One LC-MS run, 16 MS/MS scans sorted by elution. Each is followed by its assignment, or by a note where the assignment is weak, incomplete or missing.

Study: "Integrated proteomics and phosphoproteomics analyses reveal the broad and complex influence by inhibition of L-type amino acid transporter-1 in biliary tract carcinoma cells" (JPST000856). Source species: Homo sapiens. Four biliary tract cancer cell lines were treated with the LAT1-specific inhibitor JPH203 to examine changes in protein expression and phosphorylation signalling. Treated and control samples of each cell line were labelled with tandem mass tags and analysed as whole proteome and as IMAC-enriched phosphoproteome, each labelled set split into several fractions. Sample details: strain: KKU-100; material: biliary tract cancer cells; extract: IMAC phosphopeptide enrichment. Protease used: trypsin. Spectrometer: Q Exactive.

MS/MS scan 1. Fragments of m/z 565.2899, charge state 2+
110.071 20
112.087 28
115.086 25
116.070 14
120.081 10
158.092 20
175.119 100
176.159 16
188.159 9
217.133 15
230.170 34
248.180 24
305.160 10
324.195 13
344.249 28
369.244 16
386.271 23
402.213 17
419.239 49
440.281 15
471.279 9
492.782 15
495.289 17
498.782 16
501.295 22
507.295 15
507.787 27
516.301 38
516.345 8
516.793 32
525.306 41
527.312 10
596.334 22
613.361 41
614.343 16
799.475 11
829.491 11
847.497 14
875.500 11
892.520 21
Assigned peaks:
y1 +R	175.119
y3 +PF	419.239
b1 +(+229.16)-R	386.271
y1-17	158.092
y2-17	305.160
y3-17	402.213
b2-17	440.281
b3-17	527.312
b4-98	613.361
a3	516.345
precursor-98^2+	516.301
immonium R-17	112.087
immonium F	120.081
intact tag	230.170
Peptide: (+229.16)-RASS(+79.97)PFR
Probability correct: 95%
Protein's organism: Homo sapiens
Stretches of unproven order: A2-S4, P5-F6

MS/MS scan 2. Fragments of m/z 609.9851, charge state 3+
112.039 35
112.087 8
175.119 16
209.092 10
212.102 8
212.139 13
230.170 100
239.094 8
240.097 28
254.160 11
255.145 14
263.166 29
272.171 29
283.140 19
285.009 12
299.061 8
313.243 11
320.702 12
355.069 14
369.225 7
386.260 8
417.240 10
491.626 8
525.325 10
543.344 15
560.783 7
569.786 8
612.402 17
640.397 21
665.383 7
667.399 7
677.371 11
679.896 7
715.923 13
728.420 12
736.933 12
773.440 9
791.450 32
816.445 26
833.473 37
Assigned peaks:
y1 +R	175.119
y2 +P	272.171
y4 +PR	525.325
y4^2+	263.166
y2-18	254.160
y2-17	255.145
y6-98	665.383
y8-98	833.473
y8-98^2+	417.240
y12-98^2+	736.933
b2-18	240.097
int QPG	283.140
int GQK(+229.16)	543.344
int PGQK(+229.16)	640.397
immonium R-17	112.087
intact tag	230.170
Peptide: (+42.01)-SQPGQK(+229.16)PAAS(+79.97)PRPR
Probability correct: 90%
Protein's organism: Homo sapiens
Stretches of unproven order: S1-S10, P11-R12

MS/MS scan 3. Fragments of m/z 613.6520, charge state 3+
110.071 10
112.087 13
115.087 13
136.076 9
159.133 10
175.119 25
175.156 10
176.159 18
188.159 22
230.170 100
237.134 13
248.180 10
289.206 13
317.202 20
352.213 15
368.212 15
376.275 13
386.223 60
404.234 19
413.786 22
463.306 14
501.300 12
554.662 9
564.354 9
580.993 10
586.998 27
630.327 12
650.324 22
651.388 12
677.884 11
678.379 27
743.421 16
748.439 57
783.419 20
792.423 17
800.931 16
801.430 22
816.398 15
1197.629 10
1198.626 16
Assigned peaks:
y1 +K(+229.16)	376.275
y2 +S	463.306
y3 +T	564.354
y4 +S	651.388
y5 +P	748.439
y7^2+ +PR	501.300
y10^2+ +PEQ	678.379
b1 +(+229.16)-S	317.202
b2-98	386.223
a1	289.206
precursor-98^3+	580.993
immonium R-17	112.087
intact tag	230.170
Peptide: (+229.16)-SS(+79.97)PEQPRPSTSK(+229.16)
Probability correct: 98%
Protein's organism: Homo sapiens
Stretches of unproven order: P3-Q5, P6-R7

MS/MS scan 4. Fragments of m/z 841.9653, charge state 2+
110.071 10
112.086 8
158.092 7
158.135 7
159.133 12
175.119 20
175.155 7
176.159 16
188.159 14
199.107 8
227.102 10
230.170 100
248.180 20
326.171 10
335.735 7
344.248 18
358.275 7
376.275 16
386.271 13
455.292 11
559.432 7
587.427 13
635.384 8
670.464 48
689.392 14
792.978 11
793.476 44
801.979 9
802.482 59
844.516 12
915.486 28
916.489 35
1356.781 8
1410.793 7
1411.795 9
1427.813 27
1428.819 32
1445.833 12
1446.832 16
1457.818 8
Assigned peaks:
y1 +R	175.119
y6	689.392
y8 +PE	915.486
b1 +(+229.16)-K(+229.16)	587.427
y1-17	158.092
b2-98	670.464
a1	559.432
precursor-98^2+	792.978
int PEV	326.171
immonium R-17	112.086
intact tag	230.170
Peptide: (+229.16)-K(+229.16)T(+79.97)PEVVQSTR
Probability correct: 80%
Not ruled out: (+229.16)-K(+229.16)T(+79.97)M(+15.99)TYQK(+229.16) (15%)
More than one peptide fits the precursor and some of the fragments.

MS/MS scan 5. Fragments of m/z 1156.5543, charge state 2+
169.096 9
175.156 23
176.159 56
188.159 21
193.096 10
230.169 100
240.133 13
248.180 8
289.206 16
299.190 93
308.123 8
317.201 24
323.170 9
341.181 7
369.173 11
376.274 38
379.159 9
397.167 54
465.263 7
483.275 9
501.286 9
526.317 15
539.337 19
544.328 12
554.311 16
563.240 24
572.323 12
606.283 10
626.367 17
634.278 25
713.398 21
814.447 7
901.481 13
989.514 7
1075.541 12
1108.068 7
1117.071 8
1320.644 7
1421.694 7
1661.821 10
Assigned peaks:
y1 +K(+229.16)	376.274
y2 +Y	539.337
y3 +S	626.367
y4 +S	713.398
y5 +T	814.447
y6 +S	901.481
y8 +SS	1075.541
y11 +SSA	1320.644
y12 +T	1421.694
b1 +(+229.16)-S(+79.97)	397.167
b3-98	483.275
b3-18	563.240
b4-98	554.311
b4-18	634.278
a1	369.173
int APA	240.133
int PAAT	341.181
intact tag	230.169
Peptide: (+229.16)-S(+79.97)PSAPAATSSASSSTSSYK(+229.16)
Probability correct: 98%
Protein's organism: Homo sapiens
Stretches of unproven order: P2-A7, S9-A11

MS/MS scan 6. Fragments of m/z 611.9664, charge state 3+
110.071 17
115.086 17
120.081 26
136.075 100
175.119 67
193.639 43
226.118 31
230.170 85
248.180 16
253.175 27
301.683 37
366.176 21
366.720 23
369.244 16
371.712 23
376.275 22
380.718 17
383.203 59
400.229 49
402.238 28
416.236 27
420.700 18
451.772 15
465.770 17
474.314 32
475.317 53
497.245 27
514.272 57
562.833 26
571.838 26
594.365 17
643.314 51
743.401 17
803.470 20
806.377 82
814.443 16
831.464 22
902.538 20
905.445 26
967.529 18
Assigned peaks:
y1 +R	175.119
y3 +PQ	400.229
y4 +N	514.272
y5 +E	643.314
y6 +Y	806.377
y7 +V	905.445
b1^2+ +(+229.16)-R	193.639
y3-17	383.203
y4-17	497.245
b3-98^2+	301.683
b5-98^2+	380.718
b5-18^2+	420.700
b6-98	831.464
b6-98^2+	416.236
b7-98^2+	465.770
int PQ	226.118
immonium F	120.081
immonium Y	136.075
intact tag	230.170
Peptide: (+229.16)-RFS(+79.97)GTAVYENPQR
Probability correct: 90%
Not ruled out: (+229.16)-RFSGT(+79.97)AVYENPQR (10%)
Too few site-determining ions to place the modification firmly.
Protein's organism: Homo sapiens
Stretches of unproven order: F2-A6, P11-Q12

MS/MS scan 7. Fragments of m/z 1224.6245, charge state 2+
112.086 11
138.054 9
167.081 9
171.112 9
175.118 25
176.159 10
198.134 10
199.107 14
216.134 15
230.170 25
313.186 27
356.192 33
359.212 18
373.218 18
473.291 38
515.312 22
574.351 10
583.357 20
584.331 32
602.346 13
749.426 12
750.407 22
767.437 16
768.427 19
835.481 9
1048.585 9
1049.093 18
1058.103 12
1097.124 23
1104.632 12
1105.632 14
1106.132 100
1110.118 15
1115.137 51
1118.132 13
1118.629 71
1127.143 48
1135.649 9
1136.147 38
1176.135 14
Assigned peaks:
y1 +R	175.118
y3 +PT	373.218
y5 +PL	583.357
b1 +(+229.16)-E	359.212
b2 +R	515.312
b3 +S	602.346
y3-17	356.192
y7-98	749.426
y11-98	1118.629
b3-18	584.331
a3	574.351
int NVV	313.186
immonium R-17	112.086
intact tag	230.170
Peptide: (+229.16)-ERSPS(+79.97)PLRGNVVPS(+79.97)PLPTR
Probability correct: 65%
Not ruled out: (+229.16)-ERS(+79.97)PSPLRGNVVPS(+79.97)PLPTR (20%); (+229.16)-ERS(+79.97)PS(+79.97)PLRGNVVPSPLPTR (15%)
Too few site-determining ions to place the modification firmly.
Protein's organism: Homo sapiens

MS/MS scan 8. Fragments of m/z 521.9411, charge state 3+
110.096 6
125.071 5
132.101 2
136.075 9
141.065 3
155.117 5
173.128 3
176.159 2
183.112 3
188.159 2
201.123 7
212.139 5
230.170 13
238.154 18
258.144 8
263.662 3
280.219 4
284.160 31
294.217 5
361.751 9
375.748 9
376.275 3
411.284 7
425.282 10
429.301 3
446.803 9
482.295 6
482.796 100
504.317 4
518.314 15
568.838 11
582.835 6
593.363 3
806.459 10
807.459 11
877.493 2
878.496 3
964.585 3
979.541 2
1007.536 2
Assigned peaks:
y1 +L	132.101
b1^2+ +(+229.16)-K(+229.16)	294.217
b2^2+ +Y	375.748
b3^2+ +V	425.282
b4 +D	964.585
b4^2+	482.796
b5^2+ +A	518.314
b6^2+ +E	582.835
y2-98	201.123
immonium Y	136.075
intact tag	230.170
Peptide: (+229.16)-K(+229.16)YVDAETS(+79.97)L
Probability correct: 70%
Not ruled out: (+229.16)-K(+229.16)YVDAET(+79.97)SL (25%)
Too few site-determining ions to place the modification firmly.
Protein's organism: Homo sapiens

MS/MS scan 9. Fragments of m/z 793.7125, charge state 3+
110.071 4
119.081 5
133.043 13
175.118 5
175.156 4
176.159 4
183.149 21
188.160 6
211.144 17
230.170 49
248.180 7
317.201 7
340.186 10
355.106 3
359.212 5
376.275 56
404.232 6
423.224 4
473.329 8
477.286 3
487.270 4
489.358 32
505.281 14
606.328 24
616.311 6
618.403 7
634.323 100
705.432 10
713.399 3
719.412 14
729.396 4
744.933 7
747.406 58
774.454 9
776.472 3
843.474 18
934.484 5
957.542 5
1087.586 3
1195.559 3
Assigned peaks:
y1 +K(+229.16)	376.275
y2 +L	489.358
y3 +E	618.403
y4 +S	705.432
b1 +(+229.16)-S	317.201
b2 +S	404.232
b3 +T	505.281
b4 +E	634.323
b5 +I	747.406
b7 +PL	957.542
y5-98	774.454
y6-98	934.484
y8-98	1195.559
b3-18	487.270
b4-18	616.311
b5-18	729.396
a3	477.286
a4	606.328
a5	719.412
int IP-28	183.149
int IP	211.144
int EIP	340.186
immonium C(cam)	133.043
intact tag	230.170
Peptide: (+229.16)-SSTEIPLETC(+57.02)C(+57.02)S(+79.97)SELK(+229.16)
Probability correct: 85%
Not ruled out: (+229.16)-SSTEIPLET(+79.97)C(+57.02)C(+57.02)SSELK(+229.16) (10%)
Too few site-determining ions to place the modification firmly.
Protein's organism: Homo sapiens
Stretches of unproven order: P6-L7, E8-S12

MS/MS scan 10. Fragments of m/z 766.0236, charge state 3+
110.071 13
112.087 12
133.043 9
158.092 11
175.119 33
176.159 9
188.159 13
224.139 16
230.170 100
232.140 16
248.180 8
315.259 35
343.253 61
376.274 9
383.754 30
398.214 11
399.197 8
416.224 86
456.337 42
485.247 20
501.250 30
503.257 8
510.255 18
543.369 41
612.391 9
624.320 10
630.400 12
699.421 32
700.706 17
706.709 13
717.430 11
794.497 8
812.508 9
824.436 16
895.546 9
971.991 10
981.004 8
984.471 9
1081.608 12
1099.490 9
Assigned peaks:
y1 +R	175.119
y2 +G	232.140
y4 +PS	416.224
b1 +(+229.16)-L	343.253
b2 +L	456.337
b3 +S	543.369
b4 +S	630.400
b5 +S	717.430
y1-17	158.092
y4-18	398.214
y4-17	399.197
y5-98	485.247
y9-98^2+	501.250
b4-18	612.391
b5-18	699.421
b6-18	812.508
a1	315.259
immonium R-17	112.087
immonium C(cam)	133.043
intact tag	230.170
Peptide: (+229.16)-LLSSSLT(+79.97)ADC(+57.02)SLRS(+79.97)PSGR
Probability correct: 75%
Not ruled out: (+229.16)-LLSSSLT(+79.97)ADC(+57.02)S(+79.97)LRSPSGR (15%)
Too few site-determining ions to place the modification firmly.
Protein's organism: Homo sapiens

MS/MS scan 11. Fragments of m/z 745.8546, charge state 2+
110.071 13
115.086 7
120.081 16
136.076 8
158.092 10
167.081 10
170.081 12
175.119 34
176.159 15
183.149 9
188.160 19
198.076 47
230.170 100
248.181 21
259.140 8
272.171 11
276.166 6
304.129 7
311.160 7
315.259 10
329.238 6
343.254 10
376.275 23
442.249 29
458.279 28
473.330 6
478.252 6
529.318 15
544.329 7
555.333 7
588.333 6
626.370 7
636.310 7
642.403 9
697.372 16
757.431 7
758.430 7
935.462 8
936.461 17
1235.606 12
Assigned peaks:
y1 +R	175.119
y2 +T	276.166
b1 +(+229.16)-L	343.254
b2 +D	458.279
b3 +A	529.318
b4 +L	642.403
b5 +D	757.431
y1-17	158.092
y2-17	259.140
y6-98	636.310
y9-98	935.462
a1	315.259
immonium F	120.081
intact tag	230.170
Peptide: (+229.16)-LDALDS(+79.97)FGSTR
Probability correct: 70%
Not ruled out: (+229.16)-LDALDSFGS(+79.97)TR (30%)
Too few site-determining ions to place the modification firmly.
Protein's organism: Homo sapiens

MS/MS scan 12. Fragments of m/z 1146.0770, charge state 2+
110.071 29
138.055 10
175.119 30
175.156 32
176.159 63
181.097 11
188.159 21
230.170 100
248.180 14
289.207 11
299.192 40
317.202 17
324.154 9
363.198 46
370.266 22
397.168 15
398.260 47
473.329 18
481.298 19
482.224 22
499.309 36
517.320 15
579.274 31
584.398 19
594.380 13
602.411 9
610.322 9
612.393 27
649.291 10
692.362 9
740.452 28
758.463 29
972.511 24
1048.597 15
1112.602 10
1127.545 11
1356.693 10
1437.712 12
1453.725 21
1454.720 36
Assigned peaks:
y1 +R	175.119
y3 +ST	363.198
y6 +GND	649.291
y9 +PLL	972.511
y14	1453.725
b1 +(+229.16)-S(+79.97)	397.168
b2-98	398.260
b3-98	499.309
b3-18	579.274
b4-98	612.393
b4-18	692.362
b5-98	740.452
int PPTGE	482.224
int PLLGND	610.322
intact tag	230.170
y14 isotope	1454.720
Peptide: (+229.16)-S(+79.97)VTIQPPTGEPLLGNDSTR
Probability correct: 99%
Protein's organism: Homo sapiens
Stretches of unproven order: V2-Q5, P6-E10, P11-L13, G14-D16, S17-T18

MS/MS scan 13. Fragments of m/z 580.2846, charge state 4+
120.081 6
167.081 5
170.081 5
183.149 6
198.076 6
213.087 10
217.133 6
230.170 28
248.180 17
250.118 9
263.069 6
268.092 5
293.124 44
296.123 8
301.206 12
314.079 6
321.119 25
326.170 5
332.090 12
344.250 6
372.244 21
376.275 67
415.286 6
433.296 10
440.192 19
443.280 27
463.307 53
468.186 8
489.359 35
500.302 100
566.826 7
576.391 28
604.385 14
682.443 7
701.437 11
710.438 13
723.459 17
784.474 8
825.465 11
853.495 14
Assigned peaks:
y1 +K(+229.16)	376.275
y2 +I	489.359
y3 +D	604.385
y4 +P	701.437
b1 +(+229.16)-A	301.206
b2 +A	372.244
b3 +A	443.280
b4 +G	500.302
b6 +PL	710.438
b7 +D	825.465
y5-98	784.474
a2	344.250
a3	415.286
a6	682.443
int PD	213.087
int DM(+15.99)	263.069
int PLD	326.170
intact tag	230.170
Peptide: (+229.16)-AAAGPLDM(+15.99)SLPS(+79.97)T(+79.97)PDIK(+229.16)
Probability correct: 45%
Not ruled out: (+229.16)-AAAGPLDM(+15.99)S(+79.97)LPST(+79.97)PDIK(+229.16) (45%)
Too few site-determining ions to place the modification firmly.
Protein's organism: Homo sapiens

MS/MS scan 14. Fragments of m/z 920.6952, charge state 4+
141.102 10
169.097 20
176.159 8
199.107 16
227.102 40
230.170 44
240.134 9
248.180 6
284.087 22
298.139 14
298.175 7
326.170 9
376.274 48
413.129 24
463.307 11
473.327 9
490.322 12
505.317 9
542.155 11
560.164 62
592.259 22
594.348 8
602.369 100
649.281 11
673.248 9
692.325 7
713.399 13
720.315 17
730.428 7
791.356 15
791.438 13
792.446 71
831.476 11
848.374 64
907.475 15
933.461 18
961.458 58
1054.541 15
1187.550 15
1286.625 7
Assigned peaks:
y1 +K(+229.16)	376.274
y2 +E	505.317
y3 +P	602.369
y4 +Q	730.428
y5 +T	831.476
b3 +(+229.16)-SC(+57.02)D	592.259
b4 +G	649.281
b5 +A	720.315
b6 +A	791.356
b7 +G	848.374
b8 +L	961.458
b10 +PE	1187.550
b11 +V	1286.625
y4-17	713.399
a5	692.325
a8	933.461
int PA-28	141.102
int PA	169.097
int PE-28	199.107
int PE	227.102
int PAE	298.139
int PEV	326.170
intact tag	230.170
Peptide: (+229.16)-SC(+57.02)DGAAGLPEVPAESSSS(+79.97)PPGSEVASLTQPEK(+229.16)
Probability correct: 35%
Not ruled out: (+229.16)-SC(+57.02)DGAAGLPEVPAESSSSPPGSEVAS(+79.97)LTQPEK(+229.16) (25%); (+229.16)-SC(+57.02)DGAAGLPEVPAES(+79.97)SSSPPGSEVASLTQPEK(+229.16) (10%); (+229.16)-SC(+57.02)DGAAGLPEVPAESSS(+79.97)SPPGSEVASLTQPEK(+229.16) (10%); another sequence or form (20%)
Too few site-determining ions to place the modification firmly.

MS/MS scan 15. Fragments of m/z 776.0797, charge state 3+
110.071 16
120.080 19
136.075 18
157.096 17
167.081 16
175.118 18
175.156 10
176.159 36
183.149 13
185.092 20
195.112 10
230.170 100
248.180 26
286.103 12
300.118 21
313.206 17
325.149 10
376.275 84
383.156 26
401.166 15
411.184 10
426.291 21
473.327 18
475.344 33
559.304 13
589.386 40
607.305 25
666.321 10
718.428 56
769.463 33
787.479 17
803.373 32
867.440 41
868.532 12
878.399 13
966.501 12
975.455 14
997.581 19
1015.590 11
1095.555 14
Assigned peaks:
y1 +K(+229.16)	376.275
y2 +V	475.344
y3 +N	589.386
y4 +E	718.428
b1 +(+229.16)-T(+79.97)	411.184
b5	867.440
b6 +V	966.501
b7 +E	1095.555
y8-17^2+	559.304
b2-98	426.291
b3-18	607.305
b5-98	769.463
b6-98	868.532
b7-98	997.581
int PS-28	157.096
int PS-18	167.081
int PS	185.092
int PSD	300.118
int PSDT	401.166
intact tag	230.170
Peptide: (+229.16)-T(+79.97)ITLEVEPSDTIENVK(+229.16)
Probability correct: 99%
Stretches of unproven order: I2-E5, P8-I12

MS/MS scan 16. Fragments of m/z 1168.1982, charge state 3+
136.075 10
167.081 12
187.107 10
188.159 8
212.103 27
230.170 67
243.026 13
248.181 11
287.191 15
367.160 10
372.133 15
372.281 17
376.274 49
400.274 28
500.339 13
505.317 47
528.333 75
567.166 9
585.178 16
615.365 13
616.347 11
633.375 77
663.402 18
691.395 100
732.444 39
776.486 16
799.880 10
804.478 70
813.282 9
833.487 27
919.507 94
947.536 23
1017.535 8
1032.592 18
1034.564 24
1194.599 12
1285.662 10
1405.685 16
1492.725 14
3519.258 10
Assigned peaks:
y1 +K(+229.16)	376.274
y2 +E	505.317
y3 +Q	633.375
y4 +V	732.444
y5 +T	833.487
y6 +N	947.536
y7 +S	1034.564
y8 +C(+57.02)	1194.599
y10 +PN	1405.685
y11 +S	1492.725
b1 +(+229.16)-G	287.191
b2 +I	400.274
b3 +Q	528.333
b4 +Y	691.395
b5 +I	804.478
b6 +D	919.507
b7 +L	1032.592
y3-18	615.365
y3-17	616.347
y7-17	1017.535
a2	372.281
a3	500.339
a4	663.402
a5	776.486
int VS	187.107
int PN	212.103
int PNC(+57.02)	372.133
immonium Y	136.075
intact tag	230.170
Peptide: (+229.16)-GIQYIDLS(+79.97)SDS(+79.97)EDVVSPNC(+57.02)SNTVQEK(+229.16)
Probability correct: 30%
Not ruled out: (+229.16)-GIQYIDLS(+79.97)S(+79.97)DSEDVVSPNC(+57.02)SNTVQEK(+229.16) (30%); (+229.16)-GIQYIDLSS(+79.97)DS(+79.97)EDVVSPNC(+57.02)SNTVQEK(+229.16) (25%); another sequence or form (15%)
Too few site-determining ions to place the modification firmly.
Protein's organism: Homo sapiens